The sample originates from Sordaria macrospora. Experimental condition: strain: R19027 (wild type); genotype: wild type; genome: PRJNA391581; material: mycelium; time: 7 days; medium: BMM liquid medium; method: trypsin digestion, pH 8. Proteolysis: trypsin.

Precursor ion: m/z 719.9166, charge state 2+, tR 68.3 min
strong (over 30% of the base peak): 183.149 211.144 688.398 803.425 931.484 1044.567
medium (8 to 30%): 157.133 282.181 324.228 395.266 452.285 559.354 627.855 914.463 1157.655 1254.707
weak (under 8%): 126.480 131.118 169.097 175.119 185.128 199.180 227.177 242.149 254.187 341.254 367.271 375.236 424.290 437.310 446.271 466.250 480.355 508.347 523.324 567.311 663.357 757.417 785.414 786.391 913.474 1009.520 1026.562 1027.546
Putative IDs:
1. IAPILQN[Deamidated]ELASLR - 0.99
Molecular formula: C64H111N17O20
Mass error: -0.3 ppm
Share of listed intensity explained: 97%
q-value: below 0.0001
Precursor neutral mass: 1437.819 Da
Order taken from the database: I1-A2, S11-L12
Peak assignments:
a2 157.133
int(AP) 169.097
y1 175.119
int(PI-CO) 183.149
b2 185.128
int(IL-CO) 199.180
int(PI) 211.144
int(IL) 227.177
int(LQ) 242.149
a3 254.187
b3 282.181
int(PIL) 324.228
a4 367.271
y3 375.236
b4 395.266
y4 446.271
int(PILQ) 452.285
y8++ 466.250
a5 480.355
b5 508.347
y5 559.354
int(PILQN[Deamidated]) 567.311
y11++ 627.855
y6 688.398
y7-H2O 785.414
y7-NH3 786.391
y7 803.425
y8-H2O 913.474
y8-NH3 914.463
y8 931.484
y9-H2O 1026.562
y9-NH3 1027.546
y9 1044.567
y10 1157.655
y11 1254.707